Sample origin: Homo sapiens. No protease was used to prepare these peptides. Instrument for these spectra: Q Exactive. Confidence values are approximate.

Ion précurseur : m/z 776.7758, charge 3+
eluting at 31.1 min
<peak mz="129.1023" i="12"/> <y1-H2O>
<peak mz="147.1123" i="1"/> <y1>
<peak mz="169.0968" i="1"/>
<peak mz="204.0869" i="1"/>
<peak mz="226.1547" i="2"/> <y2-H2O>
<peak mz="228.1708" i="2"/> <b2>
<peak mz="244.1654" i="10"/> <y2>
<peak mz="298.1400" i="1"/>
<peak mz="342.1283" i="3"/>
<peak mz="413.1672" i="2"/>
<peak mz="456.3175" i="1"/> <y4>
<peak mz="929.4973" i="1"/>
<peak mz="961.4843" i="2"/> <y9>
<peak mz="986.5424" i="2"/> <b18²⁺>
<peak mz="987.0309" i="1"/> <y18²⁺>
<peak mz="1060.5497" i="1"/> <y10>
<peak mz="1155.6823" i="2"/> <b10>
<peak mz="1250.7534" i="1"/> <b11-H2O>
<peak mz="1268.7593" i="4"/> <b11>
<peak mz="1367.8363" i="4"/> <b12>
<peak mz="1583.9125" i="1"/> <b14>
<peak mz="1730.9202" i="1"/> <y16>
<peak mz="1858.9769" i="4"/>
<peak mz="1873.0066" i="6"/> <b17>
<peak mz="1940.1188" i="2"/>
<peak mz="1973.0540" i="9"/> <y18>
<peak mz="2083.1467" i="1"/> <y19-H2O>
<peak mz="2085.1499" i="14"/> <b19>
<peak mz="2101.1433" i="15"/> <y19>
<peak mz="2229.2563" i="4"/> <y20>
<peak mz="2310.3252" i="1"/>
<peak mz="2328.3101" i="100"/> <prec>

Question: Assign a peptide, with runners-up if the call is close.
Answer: VKKIETRDGKLVSESSDVLPK
How sure: 0.99